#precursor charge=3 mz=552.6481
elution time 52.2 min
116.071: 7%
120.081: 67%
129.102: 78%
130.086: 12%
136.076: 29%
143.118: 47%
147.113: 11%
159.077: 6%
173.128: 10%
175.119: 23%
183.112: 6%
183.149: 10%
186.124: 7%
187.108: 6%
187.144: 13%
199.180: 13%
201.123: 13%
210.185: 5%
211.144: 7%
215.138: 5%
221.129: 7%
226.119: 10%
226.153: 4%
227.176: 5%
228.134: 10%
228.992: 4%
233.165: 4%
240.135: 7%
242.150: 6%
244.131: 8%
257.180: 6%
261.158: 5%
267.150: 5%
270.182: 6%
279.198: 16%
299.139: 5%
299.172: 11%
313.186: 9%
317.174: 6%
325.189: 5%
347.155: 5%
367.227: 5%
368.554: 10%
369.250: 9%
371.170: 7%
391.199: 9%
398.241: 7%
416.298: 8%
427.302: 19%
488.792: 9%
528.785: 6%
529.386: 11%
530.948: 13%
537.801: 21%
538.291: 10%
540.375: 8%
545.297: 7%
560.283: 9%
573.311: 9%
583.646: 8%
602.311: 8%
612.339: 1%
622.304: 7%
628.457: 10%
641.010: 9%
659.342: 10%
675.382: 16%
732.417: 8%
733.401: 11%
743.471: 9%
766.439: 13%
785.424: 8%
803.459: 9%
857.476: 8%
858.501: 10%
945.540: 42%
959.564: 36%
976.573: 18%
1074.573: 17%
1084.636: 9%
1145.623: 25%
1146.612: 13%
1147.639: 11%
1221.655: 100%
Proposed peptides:
* (cam)-LAGVLAESDDVILKR, 65%
* something unlisted, 35%
Identified fragments:
143.118 a1
945.540 y8
1145.623 y10
175.119 y1
537.801 y9²⁺
1074.573 y9
529.386 y4
299.172 b3
228.134 AGV internal
628.457 y5
858.501 y7
743.471 y6
573.311 y10²⁺
416.298 y3
732.417 b14-H2O²⁺
398.241 b4
528.785 y9-H2O²⁺
242.150 b2
270.182 GVL internal

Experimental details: Sample organism: Candida albicans. The study develops mass spectrometry and bioinformatics pipelines to detect low-level amino acid misincorporation across the Candida albicans proteome. It compares a wild-type strain with an engineered strain that misincorporates leucine at high levels at CUG codons. Each lysate was split into 8 gel fractions, and the fractions were reinjected using exclusion lists. Sample conditions: strain: T0; genotype: wild type; material: cells; medium: YPD; time: exponential phase (OD 1.0-1.5). The peptides result from digestion with trypsin. The peptides were measured on Q Exactive.